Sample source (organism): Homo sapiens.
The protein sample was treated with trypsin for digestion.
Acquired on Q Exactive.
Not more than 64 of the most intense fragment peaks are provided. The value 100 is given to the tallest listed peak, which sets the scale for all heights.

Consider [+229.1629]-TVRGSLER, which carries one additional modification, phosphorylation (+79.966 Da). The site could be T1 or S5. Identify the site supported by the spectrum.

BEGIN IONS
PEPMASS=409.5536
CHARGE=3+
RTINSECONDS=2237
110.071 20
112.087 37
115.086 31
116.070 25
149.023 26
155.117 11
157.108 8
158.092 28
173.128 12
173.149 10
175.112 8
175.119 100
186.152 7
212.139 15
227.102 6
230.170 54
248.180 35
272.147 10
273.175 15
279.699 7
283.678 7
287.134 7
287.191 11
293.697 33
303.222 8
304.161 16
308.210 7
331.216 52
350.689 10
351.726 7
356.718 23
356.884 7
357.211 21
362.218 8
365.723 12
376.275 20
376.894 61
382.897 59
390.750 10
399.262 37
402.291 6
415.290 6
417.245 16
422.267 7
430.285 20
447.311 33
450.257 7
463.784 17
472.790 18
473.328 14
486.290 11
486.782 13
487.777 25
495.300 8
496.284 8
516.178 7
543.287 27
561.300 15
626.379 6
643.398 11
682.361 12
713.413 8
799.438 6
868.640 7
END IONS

Looking at b3(2+) at 293.697, b1 at 331.216 and b2 at 430.285, the match is with S5, not with T1. The modified site is S5, giving [+229.1629]-TVRGS[+79.9663]LER.

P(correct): 0.99
Matched peaks: imm. R-NH3 112.087, y1-H2O 157.108, y1-NH3 158.092, y1 175.119, whole tag 230.170, y5-H3PO4(2+) 272.147, y2-NH3 287.134, b3(2+) 293.697, a1 303.222, y2 304.161, b1 331.216, b5-H3PO4(2+) 356.718, precursor-H3PO4(3+) 376.894, a2 402.291, y3 417.245, b2 430.285, y5-H3PO4 543.287, b4-NH3 626.379